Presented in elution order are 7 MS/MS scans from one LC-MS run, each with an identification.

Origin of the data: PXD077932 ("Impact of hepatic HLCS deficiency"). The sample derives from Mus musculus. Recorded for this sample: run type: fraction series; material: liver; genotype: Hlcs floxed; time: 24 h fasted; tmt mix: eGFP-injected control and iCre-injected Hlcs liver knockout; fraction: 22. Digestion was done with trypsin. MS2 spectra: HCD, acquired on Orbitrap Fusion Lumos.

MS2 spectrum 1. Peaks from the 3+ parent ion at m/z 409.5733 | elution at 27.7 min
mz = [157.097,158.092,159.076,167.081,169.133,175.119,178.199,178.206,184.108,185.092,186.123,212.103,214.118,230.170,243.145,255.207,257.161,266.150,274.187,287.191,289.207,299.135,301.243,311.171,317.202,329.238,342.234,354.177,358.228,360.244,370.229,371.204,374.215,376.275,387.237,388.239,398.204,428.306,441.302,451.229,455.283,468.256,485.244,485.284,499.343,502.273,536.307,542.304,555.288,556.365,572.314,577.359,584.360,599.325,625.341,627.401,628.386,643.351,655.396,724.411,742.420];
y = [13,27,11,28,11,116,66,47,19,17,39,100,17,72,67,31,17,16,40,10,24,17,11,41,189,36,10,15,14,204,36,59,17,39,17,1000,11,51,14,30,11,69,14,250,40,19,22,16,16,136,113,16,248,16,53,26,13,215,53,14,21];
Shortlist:
  (tmt)-SAPVASPNVR - 0.99
Mods: a TMT 6/10/11-plex tag on the N-terminus | Share of listed intensity explained: 78% | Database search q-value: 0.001
Peaks accounted for:
- y1, 175.12
- y2, 274.19
- y4^2, 243.15
- y5, 572.31
- y6, 643.35
- b1, 317.20
- b2, 388.24
- b4, 584.36
- b5, 655.40
- y1-NH3, 158.09
- y2-NH3, 257.16
- y3-NH3, 371.20
- y4-NH3, 468.26
- y5-NH3, 555.29
- y6-H2O, 625.34
- b2-H2O, 370.23
- b6-H2O, 724.41
- a1, 289.21
- a2, 360.24
- a4, 556.37
- a5, 627.40
- int SP-CO, 157.10
- int AS, 159.08
- int SP-H2O, 167.08
- int PN-CO, 184.11
- int SP, 185.09
- int NV-CO, 186.12
- int PN, 212.10
- int NV, 214.12
- int SPN, 299.14
- int PNV, 311.17
- int SPNV, 398.20
- cleaved tag, 230.17

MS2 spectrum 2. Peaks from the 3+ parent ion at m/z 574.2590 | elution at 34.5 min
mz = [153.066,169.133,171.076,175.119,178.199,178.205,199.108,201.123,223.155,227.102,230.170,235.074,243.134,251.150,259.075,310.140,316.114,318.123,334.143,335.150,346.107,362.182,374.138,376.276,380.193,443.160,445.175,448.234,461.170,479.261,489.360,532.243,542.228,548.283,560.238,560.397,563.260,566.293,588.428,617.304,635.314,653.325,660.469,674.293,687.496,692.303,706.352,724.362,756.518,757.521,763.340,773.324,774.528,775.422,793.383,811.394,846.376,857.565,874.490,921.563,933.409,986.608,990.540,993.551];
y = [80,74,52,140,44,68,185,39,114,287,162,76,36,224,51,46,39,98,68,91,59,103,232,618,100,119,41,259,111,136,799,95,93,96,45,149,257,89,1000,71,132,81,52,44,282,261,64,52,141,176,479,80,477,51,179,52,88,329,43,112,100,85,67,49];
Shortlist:
  HLEVSSASM(ox)AEDLC(cam)R - 0.99
Mods: oxidation on M9 and carbamidomethylation on C14 | Share of listed intensity explained: 33% | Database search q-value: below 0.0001 | Source protein: GRIP1-associated protein 1 (Gripap1, Q8VD04)
Peaks accounted for:
- y1, 175.12
- y2, 335.15
- y3, 448.23
- y4, 563.26
- y5, 692.30
- y6, 763.34
- b2, 251.15
- b3, 380.19
- b4, 479.26
- b5, 566.29
- b6, 653.33
- b7, 724.36
- b8, 811.39
- y2-NH3, 318.12
- y5-H2O, 674.29
- y7-CH4SO, 846.38
- y8-CH4SO, 933.41
- b3-H2O, 362.18
- b5-H2O, 548.28
- b6-H2O, 635.31
- b7-H2O, 706.35
- b8-H2O, 793.38
- a2, 223.16
- int AED, 316.11

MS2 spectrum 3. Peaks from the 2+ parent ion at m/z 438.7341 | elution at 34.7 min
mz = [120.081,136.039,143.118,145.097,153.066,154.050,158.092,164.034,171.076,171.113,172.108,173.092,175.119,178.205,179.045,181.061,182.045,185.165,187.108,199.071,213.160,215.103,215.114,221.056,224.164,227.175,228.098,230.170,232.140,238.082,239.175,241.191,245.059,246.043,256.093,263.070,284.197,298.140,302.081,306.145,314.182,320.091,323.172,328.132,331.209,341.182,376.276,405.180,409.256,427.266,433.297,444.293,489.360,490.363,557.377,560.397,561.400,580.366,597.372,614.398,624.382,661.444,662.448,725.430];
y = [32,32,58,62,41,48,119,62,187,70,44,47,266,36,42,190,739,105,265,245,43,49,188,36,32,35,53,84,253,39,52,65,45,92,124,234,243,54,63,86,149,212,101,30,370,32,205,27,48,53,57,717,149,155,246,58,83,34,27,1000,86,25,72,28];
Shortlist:
  DM(ox)GLLVGR - 0.99
Mods: oxidation on M2 | Share of listed intensity explained: 57% | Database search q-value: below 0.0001 | Source protein: Alanine--glyoxylate aminotransferase 2, mitochondrial (Agxt2, Q3UEG6)
Peaks accounted for:
- y1, 175.12
- y2, 232.14
- y3, 331.21
- y4, 444.29
- y5, 557.38
- y6, 614.40
- b2, 263.07
- b3, 320.09
- y1-NH3, 158.09
- y2-NH3, 215.11
- y3-NH3, 314.18
- y4-NH3, 427.27
- y6-NH3, 597.37
- b2-CH4SO, 199.07
- b2-H2O, 245.06
- b3-CH4SO, 256.09
- b3-H2O, 302.08
- int GL-CO, 143.12
- int GL, 171.11
- int LV-CO, 185.17
- int LV, 213.16
- int LL, 227.18
- int GLL, 284.20

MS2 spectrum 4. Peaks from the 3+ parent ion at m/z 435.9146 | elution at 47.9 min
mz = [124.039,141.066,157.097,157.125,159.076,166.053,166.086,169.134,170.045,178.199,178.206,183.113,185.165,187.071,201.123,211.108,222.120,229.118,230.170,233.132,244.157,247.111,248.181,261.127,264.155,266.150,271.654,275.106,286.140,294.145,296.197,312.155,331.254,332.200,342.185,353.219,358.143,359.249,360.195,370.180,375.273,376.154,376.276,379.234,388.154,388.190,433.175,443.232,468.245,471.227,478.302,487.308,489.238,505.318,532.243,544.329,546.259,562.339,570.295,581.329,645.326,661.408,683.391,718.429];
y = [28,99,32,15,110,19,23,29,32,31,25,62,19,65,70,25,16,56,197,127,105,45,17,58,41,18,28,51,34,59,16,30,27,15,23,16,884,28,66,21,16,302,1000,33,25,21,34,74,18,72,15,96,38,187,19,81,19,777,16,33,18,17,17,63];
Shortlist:
  EVM(ox)IVGVGEK(tmt) - 0.99
Mods: oxidation on M3 and a TMT 6/10/11-plex tag on K10 | Share of listed intensity explained: 82% | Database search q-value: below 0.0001 | Source protein: ATP synthase F(1) complex subunit gamma, mitochondrial (Atp5f1c, Q91VR2)
Peaks accounted for:
- y1, 376.28
- y2, 505.32
- y3, 562.34
- y4, 661.41
- y5, 718.43
- b2, 229.12
- b3, 376.15
- b4, 489.24
- b6, 645.33
- y1-NH3, 359.25
- y2-H2O, 487.31
- y2-H2O^2, 244.16
- y3-H2O, 544.33
- b2-H2O, 211.11
- b3-CH4SO, 312.16
- b3-H2O, 358.14
- b4-H2O, 471.23
- b5-H2O, 570.30
- b6-CH4SO, 581.33
- a2, 201.12
- int VG, 157.10
- int GE-CO, 159.08
- int GE, 187.07
- int M(ox)I-CO, 233.13
- int VM(ox), 247.11
- int M(ox)I, 261.13
- int VGE, 286.14
- int VM(ox)I, 360.20
- cleaved tag, 230.17

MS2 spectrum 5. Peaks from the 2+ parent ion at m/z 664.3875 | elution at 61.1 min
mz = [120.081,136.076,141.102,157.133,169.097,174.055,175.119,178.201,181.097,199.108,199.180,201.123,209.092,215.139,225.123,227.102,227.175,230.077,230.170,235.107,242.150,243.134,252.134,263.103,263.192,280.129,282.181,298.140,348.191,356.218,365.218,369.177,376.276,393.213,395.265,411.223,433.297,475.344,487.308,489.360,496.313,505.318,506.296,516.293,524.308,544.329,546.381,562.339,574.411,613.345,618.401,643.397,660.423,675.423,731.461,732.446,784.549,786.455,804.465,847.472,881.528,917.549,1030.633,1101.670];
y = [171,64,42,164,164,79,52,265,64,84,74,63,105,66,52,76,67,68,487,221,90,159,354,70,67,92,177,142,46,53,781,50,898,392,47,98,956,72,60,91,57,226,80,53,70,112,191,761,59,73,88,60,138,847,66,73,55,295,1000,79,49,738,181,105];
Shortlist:
  EPALLELEGK(tmt) - 0.99
Mods: a TMT 6/10/11-plex tag on K10 | Share of listed intensity explained: 67% | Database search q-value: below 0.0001 | Source protein: Adenylyl cyclase-associated protein 1 (Cap1, P40124)
Peaks accounted for:
- y1, 376.28
- y2, 433.30
- y3, 562.34
- y4, 675.42
- y5, 804.47
- y6, 917.55
- y7, 1030.63
- y8, 1101.67
- b2, 227.10
- b3, 298.14
- b4, 411.22
- b5, 524.31
- y3-H2O, 544.33
- y5-H2O, 786.46
- b2-H2O, 209.09
- b3-H2O, 280.13
- b4-H2O, 393.21
- b5-H2O, 506.30
- a2, 199.11
- a5, 496.31
- int PA-CO, 141.10
- int PA, 169.10
- int LL-CO, 199.18
- int LE-CO, 215.14
- int LE-H2O, 225.12
- int LL, 227.18
- int LE, 243.13
- int PAL, 282.18
- int LLE, 356.22
- int PALL, 395.27
- cleaved tag, 230.17

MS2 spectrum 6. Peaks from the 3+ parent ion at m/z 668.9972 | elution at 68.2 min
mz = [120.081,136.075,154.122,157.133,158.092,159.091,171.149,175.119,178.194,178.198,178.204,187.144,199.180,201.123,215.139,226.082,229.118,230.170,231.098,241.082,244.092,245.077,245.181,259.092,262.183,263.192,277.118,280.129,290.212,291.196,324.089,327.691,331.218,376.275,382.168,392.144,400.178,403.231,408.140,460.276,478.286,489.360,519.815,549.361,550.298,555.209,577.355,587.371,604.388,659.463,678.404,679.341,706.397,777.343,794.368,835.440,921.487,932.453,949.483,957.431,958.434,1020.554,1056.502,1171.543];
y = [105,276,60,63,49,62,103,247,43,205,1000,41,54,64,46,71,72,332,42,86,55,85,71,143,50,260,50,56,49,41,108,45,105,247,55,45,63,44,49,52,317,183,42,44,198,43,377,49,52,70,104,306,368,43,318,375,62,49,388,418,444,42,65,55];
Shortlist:
  (tmt)-TFVQ(deam)ENVYDEFVER - 0.99
Mods: a TMT 6/10/11-plex tag on the N-terminus and deamidation on Q4 | Share of listed intensity explained: 65% | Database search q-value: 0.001 | Source protein: Aldehyde dehydrogenase, mitochondrial (Aldh2, P47738)
Peaks accounted for:
- y1, 175.12
- y3, 403.23
- y4, 550.30
- y5, 679.34
- y6, 794.37
- y7, 957.43
- y8, 1056.50
- b1, 331.22
- b2, 478.29
- b3, 577.36
- b4, 706.40
- b5, 835.44
- b6, 949.48
- y1-NH3, 158.09
- y6-NH3, 777.34
- b2-H2O, 460.28
- b6-NH3, 932.45
- a3, 549.36
- a4, 678.40
- a6, 921.49
- int VQ(deam)-CO, 201.12
- int EN-H2O, 226.08
- int VQ(deam), 229.12
- int Q(deam)E-CO, 231.10
- int Q(deam)E-H2O, 241.08
- int EN, 244.09
- int DE, 245.08
- int Q(deam)E, 259.09
- int EF, 277.12
- int DEF, 392.14
- int YDE, 408.14
- int YDEF, 555.21
- Imm-F, 120.08
- Imm-Y, 136.08
- cleaved tag, 230.17
- y7+i, 958.43

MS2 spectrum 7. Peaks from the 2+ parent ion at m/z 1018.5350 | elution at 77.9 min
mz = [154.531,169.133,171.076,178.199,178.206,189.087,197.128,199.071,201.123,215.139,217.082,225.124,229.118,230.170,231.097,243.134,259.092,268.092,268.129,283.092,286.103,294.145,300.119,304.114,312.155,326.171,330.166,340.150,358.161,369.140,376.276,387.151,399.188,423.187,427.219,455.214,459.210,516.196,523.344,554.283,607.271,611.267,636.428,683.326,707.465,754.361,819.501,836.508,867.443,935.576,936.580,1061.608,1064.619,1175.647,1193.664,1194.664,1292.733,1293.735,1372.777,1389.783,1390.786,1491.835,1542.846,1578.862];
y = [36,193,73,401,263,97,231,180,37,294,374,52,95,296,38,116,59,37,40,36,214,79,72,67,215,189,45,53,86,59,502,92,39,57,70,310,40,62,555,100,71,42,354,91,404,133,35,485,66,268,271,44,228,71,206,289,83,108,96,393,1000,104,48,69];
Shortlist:
  EISESTPVEEVEALFK(tmt) - 0.99
Mods: a TMT 6/10/11-plex tag on K16 | Share of listed intensity explained: 72% | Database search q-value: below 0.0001 | Source protein: La-related protein 4B (Larp4b, Q6A0A2)
Peaks accounted for:
- y1, 376.28
- y2, 523.34
- y3, 636.43
- y4, 707.47
- y5, 836.51
- y6, 935.58
- y7, 1064.62
- y8, 1193.66
- y9, 1292.73
- y10, 1389.78
- b2, 243.13
- b3, 330.17
- b4, 459.21
- y8-H2O, 1175.65
- b2-H2O, 225.12
- b3-H2O, 312.16
- a2, 215.14
- int PV-CO, 169.13
- int ST-H2O, 171.08
- int ST, 189.09
- int PV, 197.13
- int SE-H2O, 199.07
- int IS, 201.12
- int SE, 217.08
- int VE, 229.12
- int EE-CO, 231.10
- int EE, 259.09
- int SES-H2O, 286.10
- int SES, 304.11
- int PVE, 326.17
- int VEE-H2O, 340.15
- int VEE, 358.16
- int TPVE, 427.22
- int PVEE, 455.21
- int PVEEV, 554.28
- int PVEEVE, 683.33
- cleaved tag, 230.17
- y6+i, 936.58
- y8+i, 1194.66
- y9+i, 1293.74